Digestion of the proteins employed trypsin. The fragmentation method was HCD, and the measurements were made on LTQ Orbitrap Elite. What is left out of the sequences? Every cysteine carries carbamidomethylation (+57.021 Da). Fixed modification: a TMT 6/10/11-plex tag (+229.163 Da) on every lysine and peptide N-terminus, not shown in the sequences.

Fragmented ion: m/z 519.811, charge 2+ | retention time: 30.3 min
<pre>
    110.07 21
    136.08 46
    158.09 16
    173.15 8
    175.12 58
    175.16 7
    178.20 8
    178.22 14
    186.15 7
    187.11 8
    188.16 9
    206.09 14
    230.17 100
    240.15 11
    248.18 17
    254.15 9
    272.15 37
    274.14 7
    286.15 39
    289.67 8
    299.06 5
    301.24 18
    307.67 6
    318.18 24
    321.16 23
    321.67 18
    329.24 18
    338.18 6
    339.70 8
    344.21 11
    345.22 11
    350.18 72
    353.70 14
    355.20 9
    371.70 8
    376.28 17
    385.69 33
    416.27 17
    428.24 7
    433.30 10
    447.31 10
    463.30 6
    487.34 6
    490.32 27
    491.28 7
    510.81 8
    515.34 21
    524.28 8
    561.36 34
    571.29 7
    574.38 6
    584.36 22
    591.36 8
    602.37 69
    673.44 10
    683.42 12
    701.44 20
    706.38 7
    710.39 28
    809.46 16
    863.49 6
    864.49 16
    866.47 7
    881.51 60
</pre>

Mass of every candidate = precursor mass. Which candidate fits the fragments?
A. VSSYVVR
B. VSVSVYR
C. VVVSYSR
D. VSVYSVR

B, that is, VSVSVYR. b and y ions with a match: 5 for A, 9 for B, 4 for C and 7 for D.

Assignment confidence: 0.99
Marked peaks: 230.17 [tag ion], 602.37 [b4], 175.12 [y1], 136.08 [Imm-Y], 710.39 [y6], 321.16 [y2-NH3], 584.36 [b4-H2O], 515.34 [b3], 701.44 [b5], 301.24 [a1], 329.24 [b1], 416.27 [b2], 158.09 [y1-NH3], 683.42 [b5-H2O], 673.44 [a5], 510.81 [p-H2O 2+], 524.28 [y4], 274.14 [SVS internal], 338.18 [y2], 574.38 [a4], 487.34 [a3]